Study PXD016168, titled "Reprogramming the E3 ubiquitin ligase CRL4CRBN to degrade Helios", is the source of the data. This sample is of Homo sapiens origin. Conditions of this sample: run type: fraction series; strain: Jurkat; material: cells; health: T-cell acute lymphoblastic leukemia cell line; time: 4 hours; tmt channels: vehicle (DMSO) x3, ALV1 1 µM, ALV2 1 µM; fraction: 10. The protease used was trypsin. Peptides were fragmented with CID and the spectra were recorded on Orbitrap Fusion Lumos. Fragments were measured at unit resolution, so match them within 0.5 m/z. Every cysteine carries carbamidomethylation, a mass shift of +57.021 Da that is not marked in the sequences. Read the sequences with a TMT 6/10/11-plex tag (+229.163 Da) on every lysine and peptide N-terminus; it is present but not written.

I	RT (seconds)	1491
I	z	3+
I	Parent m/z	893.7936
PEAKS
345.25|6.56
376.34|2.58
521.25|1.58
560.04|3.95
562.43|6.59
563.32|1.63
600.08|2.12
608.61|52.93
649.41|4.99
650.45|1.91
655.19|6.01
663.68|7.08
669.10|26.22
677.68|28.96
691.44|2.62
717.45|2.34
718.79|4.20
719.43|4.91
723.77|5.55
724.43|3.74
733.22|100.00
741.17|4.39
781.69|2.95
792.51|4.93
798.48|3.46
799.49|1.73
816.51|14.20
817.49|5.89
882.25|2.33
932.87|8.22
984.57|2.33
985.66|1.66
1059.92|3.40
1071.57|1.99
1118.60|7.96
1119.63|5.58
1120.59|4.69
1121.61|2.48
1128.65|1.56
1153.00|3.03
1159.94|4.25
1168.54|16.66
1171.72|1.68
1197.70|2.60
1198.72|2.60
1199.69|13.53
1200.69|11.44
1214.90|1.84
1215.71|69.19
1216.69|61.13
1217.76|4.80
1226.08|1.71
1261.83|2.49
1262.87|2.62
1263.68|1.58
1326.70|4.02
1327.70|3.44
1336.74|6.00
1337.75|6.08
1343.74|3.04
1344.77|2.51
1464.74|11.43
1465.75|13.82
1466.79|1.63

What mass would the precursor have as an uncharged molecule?
A neutral mass of 2678.359 Da follows from (m/z − 1.00728) × 3.

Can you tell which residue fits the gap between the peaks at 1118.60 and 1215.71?
Difference 97.11, in line with proline (P) (residue mass 97.05).

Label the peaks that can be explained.
376.34 is y1 | 562.43 is y3 | 691.44 is y4 | 792.51 is y5 | 1118.60 is y8 | 1215.71 is y9 | 608.61 is y9^2 | 1343.74 is y10 | 932.87 is y16^2 | 1168.54 is y21^2 | 345.25 is b1 | 717.45 is b5 | 816.51 is b6 | 984.57 is b8 | 1071.57 is b9 | 1128.65 is b10 | 1199.69 is b11 | 1336.74 is b12 | 669.10 is b12^2 | 1464.74 is b13 | 733.22 is b13^2 | 781.69 is b14^2 | 1197.70 is y9-H2O | 1326.70 is y10-NH3 | 798.48 is b6-H2O | 563.32 is y3 13C | 799.49 is b6-H2O 13C | 817.49 is b6 13C | 985.66 is b8 13C | 1200.69 is b11 13C | 1216.69 is y9 13C | 1327.70 is y10-NH3 13C | 1337.75 is b12 13C | 1344.77 is y10 13C

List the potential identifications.
DPSTSVPASGAHQPPQTTEGEK
P(correct): 99%

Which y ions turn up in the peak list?
y1, y3, y4, y5, y8, y9, y10, y16 and y21.